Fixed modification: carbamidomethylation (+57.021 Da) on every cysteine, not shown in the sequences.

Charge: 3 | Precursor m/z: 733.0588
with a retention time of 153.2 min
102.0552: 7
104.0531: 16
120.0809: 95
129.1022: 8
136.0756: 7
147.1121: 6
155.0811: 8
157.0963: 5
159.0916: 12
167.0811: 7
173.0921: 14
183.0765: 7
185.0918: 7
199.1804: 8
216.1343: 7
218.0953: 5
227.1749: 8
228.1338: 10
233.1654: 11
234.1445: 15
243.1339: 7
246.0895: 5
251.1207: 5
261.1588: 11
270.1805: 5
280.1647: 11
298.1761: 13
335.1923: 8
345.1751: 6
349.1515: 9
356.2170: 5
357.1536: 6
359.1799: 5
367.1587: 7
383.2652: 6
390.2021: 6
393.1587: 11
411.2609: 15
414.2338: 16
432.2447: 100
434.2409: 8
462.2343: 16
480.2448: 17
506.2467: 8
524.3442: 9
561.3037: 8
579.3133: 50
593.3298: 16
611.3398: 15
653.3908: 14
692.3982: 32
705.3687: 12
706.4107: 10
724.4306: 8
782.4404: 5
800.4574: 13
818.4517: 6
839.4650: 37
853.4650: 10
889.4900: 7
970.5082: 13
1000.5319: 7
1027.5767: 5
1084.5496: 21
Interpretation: EAPSILIEFINMFLFPTSK (confident, 99%)
Modifications: none; Elemental formula: C105H161N21O28S; Calculated mass: 2196.1541 Da; Error: +0.2 ppm; Bond coverage: 13 of 18; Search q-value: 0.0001; Protein: V-type proton ATPase 116 kDa subunit a 2 (Atp6v0a2, P15920); Position in protein: 619-637; Organism: Mus musculus; Observed mass: 2196.155 Da; Order not fixed by the main ion series: E1-L6
Annotated peaks:
a1: 102.0552
Imm-M: 104.0531
Imm-F: 120.0809
y1-H2O: 129.1022
y1: 147.1121
internal PS-CO: 157.0963
internal PS-H2O: 167.0811
a2: 173.0921
b2-H2O: 183.0765
internal PS: 185.0918
internal IL-CO: 199.1804
y2-H2O: 216.1343
internal NM-CO: 218.0953
internal IL: 227.1749
internal IN: 228.1338
internal FI-CO: 233.1654
y2: 234.1445
internal IE: 243.1339
internal NM: 246.0895
internal FI: 261.1588
internal PSI-H2O: 280.1647
internal PSI: 298.1761
y3: 335.1923
internal LIE: 356.2170
b4-H2O: 367.1587
internal IEF: 390.2021
internal NMF: 393.1587
internal PSIL: 411.2609
y4-H2O: 414.2338
y4: 432.2447
b5-H2O: 480.2448
internal FINM: 506.2467
internal PSILI: 524.3442
y5-H2O: 561.3037
y5: 579.3133
b6-H2O: 593.3298
b6: 611.3398
internal PSILIE: 653.3908
y6: 692.3982
b7-H2O: 706.4107
b7: 724.4306
y7: 839.4650
b8: 853.4650
y8: 970.5082
b9: 1000.5319
y9: 1084.5496

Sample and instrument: The sample derives from Mus musculus. Recorded for this sample: genotype: wild type; material: intestine; extract: integral membrane fraction (carbonate-extracted); time: adult. For digestion, trypsin was used.